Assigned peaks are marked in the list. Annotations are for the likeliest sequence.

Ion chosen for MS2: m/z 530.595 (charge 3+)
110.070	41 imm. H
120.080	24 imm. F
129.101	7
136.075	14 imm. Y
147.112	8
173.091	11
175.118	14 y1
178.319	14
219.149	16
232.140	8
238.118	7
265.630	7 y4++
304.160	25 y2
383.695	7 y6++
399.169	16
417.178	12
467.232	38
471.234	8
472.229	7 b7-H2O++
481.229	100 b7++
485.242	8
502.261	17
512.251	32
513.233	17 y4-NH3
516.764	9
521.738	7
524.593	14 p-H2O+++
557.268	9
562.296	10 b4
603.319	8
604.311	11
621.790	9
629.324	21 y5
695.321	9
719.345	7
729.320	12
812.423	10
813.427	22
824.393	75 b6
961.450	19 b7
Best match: RYLEFN[Deamidated]HVPEER, 98%
Chemical formula: C71H104N20O22
Monoisotopic mass: 1588.7634 Da
Share of listed intensity explained: 56%
Backbone bonds with an ion: 6 of 11
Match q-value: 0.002
Observed mass: 1588.763 Da
Order not shown by the fragments: R1-E4, F5-N6, P9-E10

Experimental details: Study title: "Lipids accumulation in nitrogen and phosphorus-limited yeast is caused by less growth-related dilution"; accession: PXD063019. Organisms in this study: Yarrowia lipolytica and Rhodotorula toruloides. Sample conditions: strain: IFO0880; material: cells; method: label-free data-dependent acquisition, Orbitrap Fusion Lumos. Digest: trypsin. Peptides were fragmented with HCD.